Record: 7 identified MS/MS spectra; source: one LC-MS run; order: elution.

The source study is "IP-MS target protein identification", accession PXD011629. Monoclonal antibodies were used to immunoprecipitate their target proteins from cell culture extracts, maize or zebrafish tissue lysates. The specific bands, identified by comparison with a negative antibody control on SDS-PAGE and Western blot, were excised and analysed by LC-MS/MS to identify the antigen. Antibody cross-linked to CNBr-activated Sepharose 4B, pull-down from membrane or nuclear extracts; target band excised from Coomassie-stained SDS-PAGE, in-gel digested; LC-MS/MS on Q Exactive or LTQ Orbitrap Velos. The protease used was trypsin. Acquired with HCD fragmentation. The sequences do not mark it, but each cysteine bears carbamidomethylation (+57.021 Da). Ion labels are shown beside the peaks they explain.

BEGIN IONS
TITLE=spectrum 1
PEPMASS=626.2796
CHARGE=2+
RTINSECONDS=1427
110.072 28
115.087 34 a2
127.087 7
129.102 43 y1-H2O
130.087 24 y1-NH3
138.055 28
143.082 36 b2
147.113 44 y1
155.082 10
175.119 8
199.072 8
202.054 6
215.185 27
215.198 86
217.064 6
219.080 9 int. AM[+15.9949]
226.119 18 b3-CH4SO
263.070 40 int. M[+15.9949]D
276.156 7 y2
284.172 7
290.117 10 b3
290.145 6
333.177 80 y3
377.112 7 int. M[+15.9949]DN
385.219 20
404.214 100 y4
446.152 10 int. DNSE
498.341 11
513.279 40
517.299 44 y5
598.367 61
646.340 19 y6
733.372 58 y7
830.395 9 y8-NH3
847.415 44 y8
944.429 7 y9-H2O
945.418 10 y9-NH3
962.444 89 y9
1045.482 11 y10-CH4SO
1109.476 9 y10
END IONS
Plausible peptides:
1. AAM[+15.9949]DNSEIAGEK (confident, 99%)
Formula: C49H82N14O22S; Monoisotopic mass: 1250.5449 Da; Cleavages seen: 10 of 11; Protein match: MICOS complex subunit MIC60 (IMMT, Q16891); Position in protein: 258-269; Species: Homo sapiens; Neutral mass: 1250.545 Da; Stretches of unproven order: none

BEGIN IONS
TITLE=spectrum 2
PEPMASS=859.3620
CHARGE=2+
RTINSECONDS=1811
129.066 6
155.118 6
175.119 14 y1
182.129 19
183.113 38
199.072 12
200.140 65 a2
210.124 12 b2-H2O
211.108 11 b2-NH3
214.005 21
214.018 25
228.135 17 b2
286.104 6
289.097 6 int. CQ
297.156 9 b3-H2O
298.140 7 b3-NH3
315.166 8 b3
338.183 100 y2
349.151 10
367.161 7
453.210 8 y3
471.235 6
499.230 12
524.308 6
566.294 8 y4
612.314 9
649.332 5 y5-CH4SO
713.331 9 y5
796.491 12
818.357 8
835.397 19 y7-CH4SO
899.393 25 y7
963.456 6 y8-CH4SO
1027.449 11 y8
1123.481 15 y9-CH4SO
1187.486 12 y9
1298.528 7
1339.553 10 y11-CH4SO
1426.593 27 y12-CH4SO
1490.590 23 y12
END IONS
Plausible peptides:
1. QVSSECQGEM[+15.9949]LDYR (confident, 99%)
Formula: C68H108N20O28S2; Monoisotopic mass: 1716.7083 Da; Cleavages seen: 10 of 13; Protein match: Golgi apparatus protein 1 (GLG1, Q92896); Position in protein: 414-427; Species: Homo sapiens; Neutral mass: 1716.709 Da; Stretches of unproven order: Q1-V2, S4-E5, G8-E9

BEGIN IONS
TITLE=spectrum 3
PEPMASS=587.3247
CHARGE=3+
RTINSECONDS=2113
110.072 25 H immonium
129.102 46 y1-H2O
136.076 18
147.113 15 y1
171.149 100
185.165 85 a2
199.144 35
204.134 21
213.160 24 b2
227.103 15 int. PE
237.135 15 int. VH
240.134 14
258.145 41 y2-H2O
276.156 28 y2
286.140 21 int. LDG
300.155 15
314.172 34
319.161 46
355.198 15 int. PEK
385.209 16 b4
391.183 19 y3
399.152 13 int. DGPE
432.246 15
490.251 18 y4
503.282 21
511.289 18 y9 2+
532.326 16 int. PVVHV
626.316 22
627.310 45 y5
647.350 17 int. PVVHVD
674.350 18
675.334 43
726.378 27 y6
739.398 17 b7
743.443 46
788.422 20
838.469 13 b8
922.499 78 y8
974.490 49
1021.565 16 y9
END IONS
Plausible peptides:
1. VLDGPEKVPVVHVDEK (confident, 99%)
Formula: C79H130N20O25; Monoisotopic mass: 1758.9516 Da; Cleavages seen: 10 of 15; Protein match: Nuclear pore membrane glycoprotein 210 (NUP210, Q8TEM1); Position in protein: 1322-1337; Species: Homo sapiens; Neutral mass: 1758.952 Da; Stretches of unproven order: V1-L2, D3-G4, P5-K7, P9-V10
Further peaks fit a co-eluting peptide: VVDALGNAIDGK, 2+, precursor 586.32. Ions: b2 = 199.14, y2 = 204.13, b3 = 314.17, y3 = 319.16, y4 = 432.25, y5 = 503.28, y7 = 674.35

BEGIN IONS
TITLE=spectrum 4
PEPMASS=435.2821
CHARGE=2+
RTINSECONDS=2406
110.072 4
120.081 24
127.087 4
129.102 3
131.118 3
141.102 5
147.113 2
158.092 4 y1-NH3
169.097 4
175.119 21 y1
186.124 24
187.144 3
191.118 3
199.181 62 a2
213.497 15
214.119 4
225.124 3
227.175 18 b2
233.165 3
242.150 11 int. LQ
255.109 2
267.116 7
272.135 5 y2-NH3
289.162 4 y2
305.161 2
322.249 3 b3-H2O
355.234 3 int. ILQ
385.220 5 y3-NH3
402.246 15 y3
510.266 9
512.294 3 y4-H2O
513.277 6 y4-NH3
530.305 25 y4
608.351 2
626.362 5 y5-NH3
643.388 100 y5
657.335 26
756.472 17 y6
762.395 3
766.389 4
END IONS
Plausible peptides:
1. IILQLNR (fairly confident, 95%)
Formula: C39H72N12O10; Monoisotopic mass: 868.5494 Da; Cleavages seen: 6 of 6; Neutral mass: 868.550 Da; Stretches of unproven order: none

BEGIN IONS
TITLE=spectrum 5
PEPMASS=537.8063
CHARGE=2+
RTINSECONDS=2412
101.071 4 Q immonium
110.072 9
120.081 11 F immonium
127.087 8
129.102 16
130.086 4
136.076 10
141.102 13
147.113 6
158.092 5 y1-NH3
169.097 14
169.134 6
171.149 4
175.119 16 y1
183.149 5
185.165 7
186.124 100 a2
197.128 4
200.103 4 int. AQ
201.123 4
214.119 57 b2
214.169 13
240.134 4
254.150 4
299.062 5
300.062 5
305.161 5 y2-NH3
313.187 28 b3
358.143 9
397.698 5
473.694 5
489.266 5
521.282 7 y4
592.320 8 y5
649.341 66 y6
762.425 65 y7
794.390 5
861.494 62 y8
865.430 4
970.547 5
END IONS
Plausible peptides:
1. NVVLGAAQFR (confident, 99%)
Formula: C48H79N15O13; Monoisotopic mass: 1073.5982 Da; Cleavages seen: 6 of 9; Protein match: DENN domain-containing protein 4B (DENND4B, O75064); Position in protein: 879-888; Species: Homo sapiens; Neutral mass: 1073.598 Da; Stretches of unproven order: N1-V2, A7-F9

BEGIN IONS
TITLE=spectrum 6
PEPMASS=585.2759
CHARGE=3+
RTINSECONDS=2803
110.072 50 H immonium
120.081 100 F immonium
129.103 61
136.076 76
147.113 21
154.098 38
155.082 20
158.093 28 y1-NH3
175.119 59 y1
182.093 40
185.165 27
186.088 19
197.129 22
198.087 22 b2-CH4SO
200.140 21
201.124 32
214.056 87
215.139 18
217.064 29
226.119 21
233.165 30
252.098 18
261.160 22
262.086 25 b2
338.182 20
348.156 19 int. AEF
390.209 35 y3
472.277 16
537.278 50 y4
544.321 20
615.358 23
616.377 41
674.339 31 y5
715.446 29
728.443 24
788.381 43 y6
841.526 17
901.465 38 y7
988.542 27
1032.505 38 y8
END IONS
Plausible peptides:
1. M[+15.9949]NAEFIMLNHFSQR (confident, 99%)
Formula: C76H116N22O22S2; Monoisotopic mass: 1752.8076 Da; Cleavages seen: 8 of 13; Protein match: Zinc phosphodiesterase ELAC protein 2 (ELAC2, Q9BQ52); Position in protein: 715-728; Species: Homo sapiens; Neutral mass: 1752.806 Da; Stretches of unproven order: M1-N2, A3-I6, S12-Q13
Further peaks fit a co-eluting peptide: NTLLIAGLQAR, 2+, precursor 585.35. Ions: y5 = 544.32, y6 = 615.36, y7 = 728.44, y8 = 841.53

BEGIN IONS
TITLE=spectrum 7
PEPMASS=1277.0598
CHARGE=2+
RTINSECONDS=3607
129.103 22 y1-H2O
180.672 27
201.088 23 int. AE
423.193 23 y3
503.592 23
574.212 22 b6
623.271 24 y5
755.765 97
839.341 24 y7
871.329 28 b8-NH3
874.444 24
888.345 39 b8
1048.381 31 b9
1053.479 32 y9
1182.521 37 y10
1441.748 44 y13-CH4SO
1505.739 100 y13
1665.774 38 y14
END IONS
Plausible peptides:
1. NTGDADQWCPLLETLTDAEM[+15.9949]EK (fairly confident, 90%)
Formula: C106H165N27O42S2; Monoisotopic mass: 2552.1047 Da; Cleavages seen: 8 of 21; Neutral mass: 2552.105 Da; Stretches of unproven order: N1-D6, Q7-W8, P10-L12, T14-L15, T16-D17, A18-E19, M20-K22